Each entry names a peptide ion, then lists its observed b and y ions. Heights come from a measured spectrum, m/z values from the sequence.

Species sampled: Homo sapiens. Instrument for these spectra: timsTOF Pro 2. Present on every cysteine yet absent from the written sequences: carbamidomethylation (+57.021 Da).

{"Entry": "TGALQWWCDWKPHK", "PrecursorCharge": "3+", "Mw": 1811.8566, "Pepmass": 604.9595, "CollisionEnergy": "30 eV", "mz": [348.203,578.771,657.336,856.412,509.319,695.399,485.732,381.224,671.811,230.114,471.256,970.456,810.426,1156.536], "h": [100,82,76,76,74,67,57,55,39,38,20,12,11,11], "ion": ["y5^2","y8^2","b6","y13^2","y4","y5","y7^2","y3","y9^2","b3","b5","y7","y6","y8"]}

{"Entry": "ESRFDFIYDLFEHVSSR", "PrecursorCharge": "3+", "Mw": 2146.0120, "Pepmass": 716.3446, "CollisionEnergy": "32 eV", "mz": [448.251,643.806,587.264,585.310,635.278,714.353,756.878,782.347,349.183,487.756,1089.532,373.183,1286.605], "h": [100,90,67,62,53,46,44,33,32,32,28,14,14], "ion": ["y4","b10^2","b9^2","y5","b5","y6","y12^2","b6","y3","y8^2","y9","b3","b10"]}

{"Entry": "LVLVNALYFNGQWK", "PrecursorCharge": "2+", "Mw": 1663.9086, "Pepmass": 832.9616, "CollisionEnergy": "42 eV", "mz": [326.244,779.383,942.447,632.315,1240.611,425.312,518.272,1055.531,1126.568,333.192,1339.679,610.392,213.160,539.355,723.476,1452.763,886.540,461.251,1033.608], "h": [100,74,74,64,55,47,43,43,43,37,32,29,26,21,13,13,12,9,3], "ion": ["b3","y6","y7","y5","y10","b4","y4","y8","y9","y2","y11","b6","b2","b5","b7","y12","b8","y3","b9"]}

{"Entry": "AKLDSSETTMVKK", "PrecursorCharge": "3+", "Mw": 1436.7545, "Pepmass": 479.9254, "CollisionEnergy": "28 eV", "mz": [619.818,602.314,707.412,731.357,606.364,923.487,563.276,1010.519,374.276,258.145,505.763], "h": [100,86,86,58,49,28,22,21,12,11,11], "ion": ["y11^2","b6","y6","b7","y5","y8","y10^2","y9","y3","b5^2","y9^2"]}

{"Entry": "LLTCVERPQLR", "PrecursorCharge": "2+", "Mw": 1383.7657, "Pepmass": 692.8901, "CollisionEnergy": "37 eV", "mz": [1097.577,1210.661,328.223,897.526,1057.557,669.415,513.314,288.203,872.466,716.365,1158.605], "h": [100,74,70,61,30,29,17,14,13,12,12], "ion": ["b9","b10","b3","y7","y8","y5","y4","y2","b7","b6","y9"]}

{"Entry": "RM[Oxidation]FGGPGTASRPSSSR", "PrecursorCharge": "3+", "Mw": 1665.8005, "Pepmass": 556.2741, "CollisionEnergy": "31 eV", "mz": [533.268,503.257,474.746,436.215,682.339,719.329,304.144,565.255,345.188,424.223,446.211,283.131,746.852,608.805,267.138,360.168,567.777,388.704,262.151,551.784,349.183,410.692,451.212,659.820,891.414,755.857,1216.603,580.294,820.377,776.401], "h": [100,37,36,27,26,25,25,24,24,19,19,17,14,13,12,12,11,10,8,8,8,8,7,7,7,6,6,5,3,3], "ion": ["y5","y10^2","y9^2","y4","y14^2","b7","b2","b5","y6^2","y8^2","b9^2","b5^2","b15^2","y13^2","y5^2","b7^2","b11^2","y7^2","y2","y11^2","y3","b8^2","b3","b13^2","b9","y15^2","y13","y12^2","b8","y7"]}

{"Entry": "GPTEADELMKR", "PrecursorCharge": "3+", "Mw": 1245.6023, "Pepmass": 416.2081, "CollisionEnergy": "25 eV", "mz": [547.338,434.254,217.631,396.208,431.726,303.214,791.408,862.445,546.771,991.488,274.173,338.694,496.247,676.381], "h": [100,59,32,31,29,23,19,19,18,15,13,13,13,6], "ion": ["y4","y3","y3^2","y6^2","y7^2","y2","y6","y7","y9^2","y8","y4^2","y5^2","y8^2","y5"]}

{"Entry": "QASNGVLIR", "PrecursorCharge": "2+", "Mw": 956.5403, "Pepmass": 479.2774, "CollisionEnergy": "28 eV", "mz": [401.287,829.489,557.377,671.420,500.355,758.452], "h": [100,42,28,22,19,11], "ion": ["y3","y8","y5","y6","y4","y7"]}